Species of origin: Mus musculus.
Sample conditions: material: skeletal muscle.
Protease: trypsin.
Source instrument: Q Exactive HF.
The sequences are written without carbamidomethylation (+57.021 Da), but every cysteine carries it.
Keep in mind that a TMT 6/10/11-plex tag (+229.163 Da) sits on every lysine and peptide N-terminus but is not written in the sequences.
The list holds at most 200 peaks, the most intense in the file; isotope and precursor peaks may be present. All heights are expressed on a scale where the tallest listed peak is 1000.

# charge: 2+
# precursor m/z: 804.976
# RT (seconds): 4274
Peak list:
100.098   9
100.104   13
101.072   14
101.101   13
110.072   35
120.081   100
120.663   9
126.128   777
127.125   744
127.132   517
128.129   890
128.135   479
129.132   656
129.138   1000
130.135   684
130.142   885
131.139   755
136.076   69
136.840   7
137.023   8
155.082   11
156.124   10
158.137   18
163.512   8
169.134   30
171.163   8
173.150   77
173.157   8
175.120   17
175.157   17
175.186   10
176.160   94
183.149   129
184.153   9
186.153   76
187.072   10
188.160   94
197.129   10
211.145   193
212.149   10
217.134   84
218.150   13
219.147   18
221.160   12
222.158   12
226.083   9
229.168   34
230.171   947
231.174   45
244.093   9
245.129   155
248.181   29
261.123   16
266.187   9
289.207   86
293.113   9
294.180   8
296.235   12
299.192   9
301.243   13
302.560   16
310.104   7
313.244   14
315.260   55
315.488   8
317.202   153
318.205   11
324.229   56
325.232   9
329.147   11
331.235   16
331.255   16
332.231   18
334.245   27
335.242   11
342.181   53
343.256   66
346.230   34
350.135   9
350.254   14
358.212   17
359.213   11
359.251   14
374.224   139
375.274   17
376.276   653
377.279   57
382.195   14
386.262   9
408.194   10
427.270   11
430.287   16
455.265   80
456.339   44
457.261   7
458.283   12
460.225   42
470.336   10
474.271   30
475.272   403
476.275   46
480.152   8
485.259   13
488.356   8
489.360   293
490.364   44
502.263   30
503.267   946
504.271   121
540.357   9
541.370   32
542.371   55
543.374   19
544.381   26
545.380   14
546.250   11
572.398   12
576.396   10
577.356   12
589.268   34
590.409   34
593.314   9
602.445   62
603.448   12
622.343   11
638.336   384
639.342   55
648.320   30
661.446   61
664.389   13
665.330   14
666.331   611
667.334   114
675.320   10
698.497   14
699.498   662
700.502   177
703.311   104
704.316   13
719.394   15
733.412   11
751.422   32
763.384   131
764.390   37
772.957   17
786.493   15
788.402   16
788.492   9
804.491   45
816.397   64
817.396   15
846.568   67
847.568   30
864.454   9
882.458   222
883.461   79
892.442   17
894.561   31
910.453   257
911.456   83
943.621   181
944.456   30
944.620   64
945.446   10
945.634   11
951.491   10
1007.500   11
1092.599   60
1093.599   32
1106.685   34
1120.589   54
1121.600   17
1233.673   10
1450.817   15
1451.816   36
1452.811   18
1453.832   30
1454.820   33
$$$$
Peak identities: 376.276 is y1 | 489.360 is y2 | 602.445 is y3 | 699.498 is y4 | 846.568 is y5 | 943.621 is y6 | 1106.685 is y7 | 317.202 is b1 | 374.224 is b2 | 503.267 is b3 | 666.331 is b4 | 763.384 is b5 | 910.453 is b6 | 1007.500 is b7 | 1120.589 is b8 | 1233.673 is b9 | 359.251 is y1-NH3 | 485.259 is b3-H2O | 648.320 is b4-H2O | 892.442 is b6-H2O | 289.207 is a1 | 346.230 is a2 | 475.272 is a3 | 638.336 is a4 | 882.458 is a6 | 1092.599 is a8 | 183.149 is internal-PL-CO | 187.072 is internal-GE | 211.145 is internal-PL | 217.134 is internal-PF-CO | 245.129 is internal-PF | 261.123 is internal-YP | 293.113 is internal-EY | 324.229 is internal-PLI | 342.181 is internal-PFP | 350.135 is internal-GEY | 358.212 is internal-FPL | 408.194 is internal-YPF | 455.265 is internal-PFPL | 120.081 is immonium F | 136.076 is immonium Y | 230.171 is intact tag | 126.128 is tag reporter | 127.125 is tag reporter | 127.132 is tag reporter | 128.129 is tag reporter | 128.135 is tag reporter | 129.132 is tag reporter | 129.138 is tag reporter | 130.135 is tag reporter | 130.142 is tag reporter | 131.139 is tag reporter | 184.153 is internal-PL-CO isotope | 212.149 is internal-PL isotope | 231.174 is intact tag isotope | 318.205 is b1 isotope | 325.232 is internal-PLI isotope | 377.279 is y1 isotope | 476.275 is a3 isotope | 490.364 is y2 isotope | 504.271 is b3 isotope | 603.448 is y3 isotope | 639.342 is a4 isotope | 667.334 is b4 isotope | 700.502 is y4 isotope | 764.390 is b5 isotope | 847.568 is y5 isotope | 883.461 is a6 isotope | 911.456 is b6 isotope | 944.620 is y6 isotope | 1093.599 is a8 isotope | 1121.600 is b8 isotope
Best hit: SGEYPFPLIK
Estimated probability: 99%
Bonds covered: 9 of 9
Protein's organism: Mus musculus
Probable second peptide in the scan: DDENLQM(ox)SFVDNVATLK/3 at m/z 805.09, with 460.225 is b2 | 589.268 is b3 | 590.409 is y3 | 661.446 is y4 | 703.311 is b4 | 816.397 is b5 | 944.456 is b6